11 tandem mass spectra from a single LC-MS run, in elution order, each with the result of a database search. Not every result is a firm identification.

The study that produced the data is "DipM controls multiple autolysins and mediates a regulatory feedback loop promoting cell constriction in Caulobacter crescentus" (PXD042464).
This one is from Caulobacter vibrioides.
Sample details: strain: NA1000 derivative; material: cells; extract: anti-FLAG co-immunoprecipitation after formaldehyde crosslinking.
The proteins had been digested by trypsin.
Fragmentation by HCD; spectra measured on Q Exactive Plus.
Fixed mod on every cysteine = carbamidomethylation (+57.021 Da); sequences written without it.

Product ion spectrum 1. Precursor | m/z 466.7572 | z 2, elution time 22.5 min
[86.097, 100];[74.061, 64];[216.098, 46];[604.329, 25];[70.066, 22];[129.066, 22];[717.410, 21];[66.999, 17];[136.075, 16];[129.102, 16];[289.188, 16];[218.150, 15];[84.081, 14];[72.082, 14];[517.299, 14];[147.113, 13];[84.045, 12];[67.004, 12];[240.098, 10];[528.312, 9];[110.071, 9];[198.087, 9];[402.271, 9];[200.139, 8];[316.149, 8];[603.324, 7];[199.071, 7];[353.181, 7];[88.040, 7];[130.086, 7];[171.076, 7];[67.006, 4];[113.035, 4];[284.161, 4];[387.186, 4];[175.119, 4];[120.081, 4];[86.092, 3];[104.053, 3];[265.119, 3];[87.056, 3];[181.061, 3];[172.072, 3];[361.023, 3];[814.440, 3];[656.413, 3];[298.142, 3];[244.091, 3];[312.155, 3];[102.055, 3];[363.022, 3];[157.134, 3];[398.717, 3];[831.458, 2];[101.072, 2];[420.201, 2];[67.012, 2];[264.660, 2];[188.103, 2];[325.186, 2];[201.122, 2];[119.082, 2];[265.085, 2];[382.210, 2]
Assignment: TNLSDLAAK (confidence 99%)
Theoretical neutral mass: 931.4975 Da
Intensity explained: 63%
Residues the ladder does not order: none
Peaks accounted for:
ion	m/z
imm(L/I)	86.10
a(1)	74.06
b(2)	216.10
y(6)	604.33
y(7)	717.41
y(1)-H2O	129.10
y(3)	289.19
y(2)	218.15
imm(K-NH3)	84.08
y(5)	517.30
y(1)	147.11
b(2)-H2O	198.09
y(4)	402.27
y(2)-H2O	200.14
int(LSD)	316.15
b(2)-NH3	199.07
imm(D)	88.04
y(1)-NH3	130.09
int(SDLA)	387.19
imm(N)	87.06
int(LSD-H2O)	298.14
b(3)-NH3	312.16
y(8)	831.46
a(2)	188.10
y(2)-NH3	201.12

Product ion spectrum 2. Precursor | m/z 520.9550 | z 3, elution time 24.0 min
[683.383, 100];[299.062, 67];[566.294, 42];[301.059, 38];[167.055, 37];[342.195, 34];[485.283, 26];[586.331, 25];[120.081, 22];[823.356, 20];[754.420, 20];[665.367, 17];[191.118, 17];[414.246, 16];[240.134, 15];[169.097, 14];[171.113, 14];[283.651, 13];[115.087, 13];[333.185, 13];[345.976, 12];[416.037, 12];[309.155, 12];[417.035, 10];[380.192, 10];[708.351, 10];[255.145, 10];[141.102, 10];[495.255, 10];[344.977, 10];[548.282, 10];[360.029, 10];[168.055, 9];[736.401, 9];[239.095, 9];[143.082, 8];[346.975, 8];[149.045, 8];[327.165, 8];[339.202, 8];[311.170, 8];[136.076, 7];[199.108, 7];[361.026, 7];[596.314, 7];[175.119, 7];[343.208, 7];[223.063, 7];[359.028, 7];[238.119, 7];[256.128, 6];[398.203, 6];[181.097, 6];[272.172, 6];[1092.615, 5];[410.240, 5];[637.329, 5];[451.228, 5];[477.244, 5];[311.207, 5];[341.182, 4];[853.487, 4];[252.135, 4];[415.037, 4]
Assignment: AAPASAPAAVAPTAAAPR (confidence 99%)
Theoretical neutral mass: 1559.8420 Da
Intensity explained: 55%
Residues the ladder does not order: none
Peaks accounted for:
ion	m/z
y(7)	683.38
b(7)	566.29
y(7)^2	342.20
y(5)	485.28
y(6)	586.33
y(8)	754.42
y(7)-H2O	665.37
y(4)	414.25
b(3)	240.13
int(AP)	169.10
int(AV)	171.11
a(2)	115.09
b(5)-H2O	380.19
y(2)-NH3	255.15
int(AP-CO)	141.10
int(PASAPA)	495.26
b(7)-H2O	548.28
b(2)	143.08
int(APAS)	327.17
int(PAAV)	339.20
b(4)	311.17
int(PT)	199.11
y(1)	175.12
y(3)	343.21
int(PAS-H2O)	238.12
int(PAS)	256.13
b(5)	398.20
int(PT-H2O)	181.10
y(2)	272.17
y(12)	1092.62
int(PAAVA)	410.24
b(8)	637.33
b(6)-H2O	451.23
int(APTA)	341.18
y(9)	853.49

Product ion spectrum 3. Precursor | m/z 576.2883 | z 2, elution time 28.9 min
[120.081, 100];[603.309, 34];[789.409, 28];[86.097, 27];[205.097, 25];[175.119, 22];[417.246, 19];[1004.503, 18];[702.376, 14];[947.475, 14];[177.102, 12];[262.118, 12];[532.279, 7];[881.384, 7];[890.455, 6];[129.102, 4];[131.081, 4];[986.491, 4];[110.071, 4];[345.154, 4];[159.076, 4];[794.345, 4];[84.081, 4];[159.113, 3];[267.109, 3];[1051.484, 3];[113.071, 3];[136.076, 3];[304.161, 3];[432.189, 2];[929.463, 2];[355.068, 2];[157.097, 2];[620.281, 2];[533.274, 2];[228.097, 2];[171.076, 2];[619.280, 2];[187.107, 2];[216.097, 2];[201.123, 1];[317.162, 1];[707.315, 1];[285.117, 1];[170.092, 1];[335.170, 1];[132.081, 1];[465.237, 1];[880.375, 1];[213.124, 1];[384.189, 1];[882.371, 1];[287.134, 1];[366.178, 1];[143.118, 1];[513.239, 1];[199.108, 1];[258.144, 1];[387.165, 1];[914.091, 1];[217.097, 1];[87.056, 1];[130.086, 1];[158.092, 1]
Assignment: FGGTSVADLER (confidence 99%)
Theoretical neutral mass: 1150.5619 Da
Intensity explained: 84%
Residues the ladder does not order: none
Peaks accounted for:
ion	m/z
imm(F)	120.08
y(5)	603.31
y(7)	789.41
imm(L/I)	86.10
b(2)	205.10
y(1)	175.12
y(3)	417.25
y(10)	1004.50
y(6)	702.38
y(9)	947.48
a(2)	177.10
b(3)	262.12
y(4)	532.28
y(8)	890.46
int(GT-CO)	131.08
y(10)-H2O	986.49
b(4)-H2O	345.15
int(GT)	159.08
int(SV-CO)	159.11
y(2)	304.16
b(5)-H2O	432.19
y(9)-H2O	929.46
int(SV)	187.11
int(GGT)	216.10
y(9)-H2O^2	465.24
y(2)-NH3	287.13
int(SVA)	258.14
y(1)-NH3	158.09

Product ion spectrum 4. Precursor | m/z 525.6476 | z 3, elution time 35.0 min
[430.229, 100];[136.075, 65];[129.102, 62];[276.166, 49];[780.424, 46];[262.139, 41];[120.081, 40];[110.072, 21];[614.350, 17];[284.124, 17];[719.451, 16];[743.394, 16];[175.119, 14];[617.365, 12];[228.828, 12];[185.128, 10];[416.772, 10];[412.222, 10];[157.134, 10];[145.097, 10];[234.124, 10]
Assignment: LKLHGVALEALPADK (confidence 90%)
Theoretical neutral mass: 1573.9192 Da
Intensity explained: 53%
Residues the ladder does not order: L1-A7, A10-L11, P12-A13, D14-K15
Peaks accounted for:
ion	m/z
y(4)	430.23
y(1)-H2O	129.10
y(2)	262.14
imm(H)	110.07
y(6)	614.35
int(PAD)	284.12
b(7)	719.45
y(7)	743.39
b(8)^2	416.77
y(4)-H2O	412.22

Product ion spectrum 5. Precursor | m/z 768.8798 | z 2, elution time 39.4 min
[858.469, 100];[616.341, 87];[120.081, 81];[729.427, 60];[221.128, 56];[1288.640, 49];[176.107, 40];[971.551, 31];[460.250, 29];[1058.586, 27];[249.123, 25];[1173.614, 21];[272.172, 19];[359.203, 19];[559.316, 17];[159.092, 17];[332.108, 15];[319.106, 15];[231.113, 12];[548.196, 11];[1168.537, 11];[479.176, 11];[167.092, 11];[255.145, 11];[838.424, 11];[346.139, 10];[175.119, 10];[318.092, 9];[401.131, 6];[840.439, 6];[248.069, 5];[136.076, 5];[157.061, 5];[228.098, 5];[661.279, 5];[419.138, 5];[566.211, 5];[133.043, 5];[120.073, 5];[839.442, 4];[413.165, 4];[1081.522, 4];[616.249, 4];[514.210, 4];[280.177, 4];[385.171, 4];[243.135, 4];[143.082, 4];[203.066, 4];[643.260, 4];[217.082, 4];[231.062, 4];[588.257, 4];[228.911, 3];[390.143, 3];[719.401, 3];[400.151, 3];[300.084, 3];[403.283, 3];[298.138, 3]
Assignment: FTDDSIELGVTSPR (confidence 99%)
Theoretical neutral mass: 1535.7468 Da
Intensity explained: 78%
Residues the ladder does not order: F1-T2
Peaks accounted for:
ion	m/z
y(8)	858.47
y(6)	616.34
imm(F)	120.08
y(7)	729.43
a(2)	221.13
y(12)	1288.64
y(9)	971.55
y(4)	460.25
y(10)	1058.59
b(2)	249.12
y(11)	1173.61
y(2)	272.17
y(3)	359.20
y(5)	559.32
int(TDD)	332.11
b(2)-H2O	231.11
b(5)-H2O	548.20
b(4)	479.18
y(2)-NH3	255.15
b(3)-H2O	346.14
y(1)	175.12
int(DDS)	318.09
b(6)-H2O	661.28
int(TDDS)	419.14
b(5)	566.21
int(IE)	243.14
int(DS)	203.07
int(TD)	217.08
int(DD)	231.06
int(DDS-H2O)	300.08

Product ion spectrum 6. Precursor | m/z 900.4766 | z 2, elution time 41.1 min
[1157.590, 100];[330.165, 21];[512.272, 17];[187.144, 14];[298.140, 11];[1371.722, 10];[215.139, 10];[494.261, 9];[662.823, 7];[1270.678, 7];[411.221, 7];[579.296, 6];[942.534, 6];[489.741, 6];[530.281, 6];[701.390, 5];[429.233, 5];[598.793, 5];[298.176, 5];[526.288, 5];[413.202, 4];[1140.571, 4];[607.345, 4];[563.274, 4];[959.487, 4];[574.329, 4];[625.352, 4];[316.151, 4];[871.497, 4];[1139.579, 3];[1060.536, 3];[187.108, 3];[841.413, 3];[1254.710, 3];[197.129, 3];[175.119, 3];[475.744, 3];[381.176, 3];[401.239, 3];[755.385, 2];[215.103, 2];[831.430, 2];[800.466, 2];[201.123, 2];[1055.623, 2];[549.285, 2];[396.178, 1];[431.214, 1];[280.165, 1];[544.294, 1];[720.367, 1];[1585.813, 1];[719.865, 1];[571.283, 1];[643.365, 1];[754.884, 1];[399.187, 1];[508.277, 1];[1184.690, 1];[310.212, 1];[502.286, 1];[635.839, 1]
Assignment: TIDVTIPTGAQEGQTLR (confidence 99%)
Theoretical neutral mass: 1798.9425 Da
Intensity explained: 73%
Residues the ladder does not order: T1-I2, G9-A10, Q11-E12, G13-L16
Peaks accounted for:
ion	m/z
y(11)	1157.59
b(3)	330.17
b(5)-H2O	512.27
a(2)	187.14
int(DVT-H2O)	298.14
y(13)	1371.72
b(2)	215.14
y(12)	1270.68
b(4)-H2O	411.22
y(11)^2	579.30
b(5)	530.28
b(4)	429.23
y(11)-NH3	1140.57
y(9)	959.49
y(5)	574.33
b(6)-H2O	625.35
int(DVT)	316.15
y(11)-H2O	1139.58
y(10)	1060.54
int(DV-CO)	187.11
b(2)-H2O	197.13
y(1)	175.12
a(4)	401.24
int(DV)	215.10
y(7)	831.43
int(VT)	201.12
y(15)	1585.81
b(6)	643.37
a(5)	502.29
y(12)^2	635.84

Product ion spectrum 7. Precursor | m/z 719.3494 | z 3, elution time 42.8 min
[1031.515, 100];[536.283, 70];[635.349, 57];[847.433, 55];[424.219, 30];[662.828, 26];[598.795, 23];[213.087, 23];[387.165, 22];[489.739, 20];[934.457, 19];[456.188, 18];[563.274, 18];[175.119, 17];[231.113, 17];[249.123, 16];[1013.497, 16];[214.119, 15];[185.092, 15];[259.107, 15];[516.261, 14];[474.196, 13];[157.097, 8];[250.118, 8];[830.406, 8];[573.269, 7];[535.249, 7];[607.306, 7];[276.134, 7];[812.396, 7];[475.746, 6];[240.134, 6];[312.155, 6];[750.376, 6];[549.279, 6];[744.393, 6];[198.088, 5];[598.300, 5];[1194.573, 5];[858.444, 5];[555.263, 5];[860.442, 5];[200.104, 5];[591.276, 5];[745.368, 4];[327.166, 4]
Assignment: EFQSVGTVNYPSPDVPYTR (confidence 99%)
Theoretical neutral mass: 2155.0222 Da
Intensity explained: 72%
Residues the ladder does not order: E1-V5, G6-N9, P16-T18
Peaks accounted for:
ion	m/z
y(9)	1031.52
y(4)	536.28
y(5)	635.35
y(7)	847.43
y(7)^2	424.22
int(PD)	213.09
b(3)-H2O	387.17
y(8)	934.46
y(1)	175.12
a(2)	249.12
y(9)-H2O	1013.50
int(VN)	214.12
int(PS)	185.09
b(2)-H2O	259.11
y(9)^2	516.26
b(4)-H2O	474.20
int(VG)	157.10
b(8)-H2O	830.41
b(5)-H2O	573.27
int(FQ)	276.13
int(PDV)	312.16
y(6)	750.38
y(10)	1194.57
b(5)	591.28

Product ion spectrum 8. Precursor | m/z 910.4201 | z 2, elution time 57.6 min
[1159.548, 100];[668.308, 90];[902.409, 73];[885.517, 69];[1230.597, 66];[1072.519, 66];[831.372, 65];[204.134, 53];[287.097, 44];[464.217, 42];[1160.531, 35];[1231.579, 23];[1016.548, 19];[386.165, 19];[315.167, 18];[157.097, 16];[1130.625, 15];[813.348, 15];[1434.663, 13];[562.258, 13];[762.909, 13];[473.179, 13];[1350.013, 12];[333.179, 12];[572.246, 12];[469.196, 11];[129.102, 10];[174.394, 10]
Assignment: VGGGDGFASGLAYGFMEGK (confidence 99%)
Theoretical neutral mass: 1818.8247 Da
Intensity explained: 75%
Residues the ladder does not order: V1-G2, G3-D5, G6-F7, G10-L11, G14-F15, G18-K19
Peaks accounted for:
ion	m/z
y(11)	1159.55
y(6)	668.31
y(8)	902.41
y(12)	1230.60
y(10)	1072.52
y(7)	831.37
y(2)	204.13
int(GGGD)	287.10
y(4)	464.22
b(5)	386.17
y(3)-H2O	315.17
b(2)	157.10
y(7)-H2O	813.35
y(14)	1434.66
y(3)	333.18
b(7)-H2O	572.25
a(2)	129.10

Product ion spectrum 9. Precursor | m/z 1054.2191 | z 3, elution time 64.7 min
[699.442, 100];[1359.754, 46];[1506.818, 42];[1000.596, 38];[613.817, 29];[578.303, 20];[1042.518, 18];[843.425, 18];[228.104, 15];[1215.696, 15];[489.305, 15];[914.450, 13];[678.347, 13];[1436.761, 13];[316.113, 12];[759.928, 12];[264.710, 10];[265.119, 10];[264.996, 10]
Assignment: ADVTQKAEAQLAEDAIFGSNTSTLPITGLAK (confidence 90%)
Theoretical neutral mass: 3159.6299 Da
Intensity explained: 85%
Residues the ladder does not order: A1-E8, D14-I16, G18-S19, N20-T21, S22-L24, P25-I26, T27-K31
Peaks accounted for:
ion	m/z
y(7)	699.44
y(14)	1359.75
y(15)	1506.82
y(10)	1000.60
b(12)^2	613.82
b(11)^2	578.30
b(10)	1042.52
b(8)	843.43
y(12)	1215.70
y(5)	489.31
b(9)	914.45
b(13)^2	678.35
int(AED)	316.11

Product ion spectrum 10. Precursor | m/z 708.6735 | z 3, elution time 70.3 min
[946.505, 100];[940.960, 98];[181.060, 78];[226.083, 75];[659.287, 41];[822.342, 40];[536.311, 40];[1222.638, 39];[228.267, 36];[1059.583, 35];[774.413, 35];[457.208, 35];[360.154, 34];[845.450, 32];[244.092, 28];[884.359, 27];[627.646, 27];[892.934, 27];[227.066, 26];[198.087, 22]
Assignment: QDPPFDMAYITATHFLEK (confidence 90%)
Theoretical neutral mass: 2123.0034 Da
Intensity explained: 77%
Residues the ladder does not order: Q1-D2, P3-A8, T13-H14, F15-K18
Peaks accounted for:
ion	m/z
y(8)	946.51
y(16)^2	940.96
b(2)-H2O	226.08
int(PPFDMA)	659.29
y(4)	536.31
y(10)	1222.64
y(9)	1059.58
y(6)	774.41
int(DPPF)	457.21
int(PFD)	360.15
y(7)	845.45
b(2)	244.09
b(8)-H2O	884.36
y(16)^3	627.65
b(2)-NH3	227.07

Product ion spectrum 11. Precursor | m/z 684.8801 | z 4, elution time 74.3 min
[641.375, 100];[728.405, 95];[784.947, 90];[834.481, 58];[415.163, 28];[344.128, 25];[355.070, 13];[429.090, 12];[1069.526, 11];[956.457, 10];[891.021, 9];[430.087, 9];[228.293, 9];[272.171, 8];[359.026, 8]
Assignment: AAQTGLPMDALVLSSPAFGLSALPRPR (confidence 60%) / none of these (confidence 40%)
Peaks accounted for:
ion	m/z
y(12)^2	641.38
y(14)^2	728.41
y(15)^2	784.95
y(16)^2	834.48
int(PMDA)	415.16
int(PMD)	344.13
b(11)	1069.53
b(10)	956.46
y(17)^2	891.02
y(2)	272.17